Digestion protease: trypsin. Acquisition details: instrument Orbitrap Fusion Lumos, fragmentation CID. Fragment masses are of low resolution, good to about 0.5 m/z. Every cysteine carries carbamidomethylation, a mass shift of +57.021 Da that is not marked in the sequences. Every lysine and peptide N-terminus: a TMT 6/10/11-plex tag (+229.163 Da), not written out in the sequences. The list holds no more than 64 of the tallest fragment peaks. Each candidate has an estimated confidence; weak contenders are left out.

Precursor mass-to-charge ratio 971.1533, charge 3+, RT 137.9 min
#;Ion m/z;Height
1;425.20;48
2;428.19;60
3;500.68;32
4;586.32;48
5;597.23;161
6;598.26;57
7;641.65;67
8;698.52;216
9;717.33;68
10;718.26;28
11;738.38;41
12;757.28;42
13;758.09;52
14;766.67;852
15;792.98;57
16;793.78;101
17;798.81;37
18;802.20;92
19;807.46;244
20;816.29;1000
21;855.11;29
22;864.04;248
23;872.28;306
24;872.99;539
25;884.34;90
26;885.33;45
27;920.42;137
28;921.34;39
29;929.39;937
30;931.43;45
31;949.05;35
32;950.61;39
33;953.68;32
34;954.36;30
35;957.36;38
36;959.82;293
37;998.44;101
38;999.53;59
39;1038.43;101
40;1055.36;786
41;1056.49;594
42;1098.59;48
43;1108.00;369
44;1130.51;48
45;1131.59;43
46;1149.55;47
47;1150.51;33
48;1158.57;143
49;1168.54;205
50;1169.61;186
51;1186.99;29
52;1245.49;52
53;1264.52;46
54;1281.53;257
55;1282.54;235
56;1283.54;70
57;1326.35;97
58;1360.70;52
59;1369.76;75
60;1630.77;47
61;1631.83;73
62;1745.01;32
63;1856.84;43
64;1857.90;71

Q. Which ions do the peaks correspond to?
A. y3 (425.20), y5 (597.23), y7 (884.34), y8 (998.44), y9 (1055.36), y10 (1168.54), y11 (1281.53), b2 (428.19), b4 (586.32), b5 (717.33), b9 (1130.51), b10 (1245.49), b11 (1360.70), b13^2+ (766.67), b14 (1630.77), b14^2+ (816.29), b15^2+ (872.28), b16 (1856.84), b16^2+ (929.39), b19^2+ (1108.00), b20^2+ (1158.57), y9-NH3 (1038.43), y11-NH3 (1264.52), b16-H2O^2+ or b16-NH3^2+ (920.42), y5 iso1 (598.26), b5 iso1 (718.26), y7 iso1 (885.33), y9 iso1 (1056.49), b9 iso1 (1131.59), y10 iso1 (1169.61), y11 iso1 (1282.54)

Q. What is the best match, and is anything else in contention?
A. VVSAMVNSLDDNGVLIGNWTGDYSR - 99%